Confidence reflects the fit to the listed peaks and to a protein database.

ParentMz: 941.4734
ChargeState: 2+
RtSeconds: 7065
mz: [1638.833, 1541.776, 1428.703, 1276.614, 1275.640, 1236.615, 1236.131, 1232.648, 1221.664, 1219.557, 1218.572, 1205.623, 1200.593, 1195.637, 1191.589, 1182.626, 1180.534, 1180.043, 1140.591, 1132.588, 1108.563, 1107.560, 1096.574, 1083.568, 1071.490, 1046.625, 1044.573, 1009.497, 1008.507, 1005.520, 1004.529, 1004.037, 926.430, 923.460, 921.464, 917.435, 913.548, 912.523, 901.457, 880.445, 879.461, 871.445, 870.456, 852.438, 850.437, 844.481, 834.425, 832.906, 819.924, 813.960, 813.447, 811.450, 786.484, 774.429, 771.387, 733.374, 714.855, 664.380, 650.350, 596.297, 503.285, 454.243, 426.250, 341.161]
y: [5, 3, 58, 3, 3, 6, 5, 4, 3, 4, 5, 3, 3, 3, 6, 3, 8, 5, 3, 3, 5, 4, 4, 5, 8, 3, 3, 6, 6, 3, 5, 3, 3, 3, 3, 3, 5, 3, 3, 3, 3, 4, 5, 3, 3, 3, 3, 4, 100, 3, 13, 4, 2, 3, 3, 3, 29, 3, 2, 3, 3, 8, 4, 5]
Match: GWPLPLFEEYFDQIK
Chance of being right: 99%
Other contenders: none found
PTMs: none | Molecular formula: C93H128N18O24 | Monoisotopic mass: 1880.9349 Da | Precursor mass error: -1.4 ppm | Cleavages seen: 7 of 14 | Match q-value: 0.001 | Measured neutral mass: 1880.932 Da
Peak labels:
503.285  y(4)
650.350  y(5)
1071.490  y(8)
1218.572  y(9)
1428.703  y(11)
714.855  y(11)^2
1541.776  y(12)
1638.833  y(13)
819.924  y(13)^2
341.161  b(3)
454.243  b(4)
664.380  b(6)
811.450  b(7)
426.250  a(4)

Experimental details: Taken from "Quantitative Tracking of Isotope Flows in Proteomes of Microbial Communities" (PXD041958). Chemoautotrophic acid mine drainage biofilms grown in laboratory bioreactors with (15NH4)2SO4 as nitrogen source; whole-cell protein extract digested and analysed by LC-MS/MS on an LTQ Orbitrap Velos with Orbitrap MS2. Conditions of this sample: organism: acid mine drainage microbial community; material: biofilm; time: time point 0; setting: laboratory bioreactor, 40 °C, aerobic. Digestion enzyme: trypsin. These are CID spectra acquired on LTQ Orbitrap Velos.